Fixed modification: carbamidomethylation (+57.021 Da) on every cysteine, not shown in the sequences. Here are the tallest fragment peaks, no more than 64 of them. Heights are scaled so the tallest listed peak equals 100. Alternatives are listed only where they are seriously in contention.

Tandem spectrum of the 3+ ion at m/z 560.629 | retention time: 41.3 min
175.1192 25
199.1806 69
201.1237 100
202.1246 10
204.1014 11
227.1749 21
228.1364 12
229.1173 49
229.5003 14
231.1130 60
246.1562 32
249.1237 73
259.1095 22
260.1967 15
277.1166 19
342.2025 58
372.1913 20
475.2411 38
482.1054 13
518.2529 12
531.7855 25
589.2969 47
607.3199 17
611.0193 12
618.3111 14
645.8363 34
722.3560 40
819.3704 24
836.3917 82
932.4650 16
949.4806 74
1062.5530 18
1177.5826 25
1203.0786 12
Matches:
1) EFLIDILNDMSNKK [99%]
Modified residues: none; Theoretical neutral mass: 1678.8600 Da; Share of listed intensity explained: 79%; Order not shown by the fragments: E1-F2, M10-K14
Peak identities:
607.32 → y5
722.36 → y6
836.39 → y7
949.48 → y8
475.24 → y8^2
1062.55 → y9
531.79 → y9^2
1177.58 → y10
589.30 → y10^2
645.84 → y11^2
277.12 → b2
618.31 → b5
819.37 → y7-NH3
259.11 → b2-H2O
372.19 → b3-H2O
249.12 → a2
199.18 → internal LI-CO
201.12 → internal ID-CO
227.17 → internal LI
229.12 → internal ID
342.20 → internal LID
202.12 → internal ID-CO iso1

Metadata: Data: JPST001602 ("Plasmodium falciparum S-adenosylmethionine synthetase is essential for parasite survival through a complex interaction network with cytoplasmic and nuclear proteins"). The sample: organism: Plasmodium falciparum; strain: NF54; extract: streptavidin pull-down of biotinylated proteins; method: nanoLC-MS/MS Orbitrap Exploris 480 DDA positive mode. The proteins had been digested by trypsin. The data were collected using HCD fragmentation.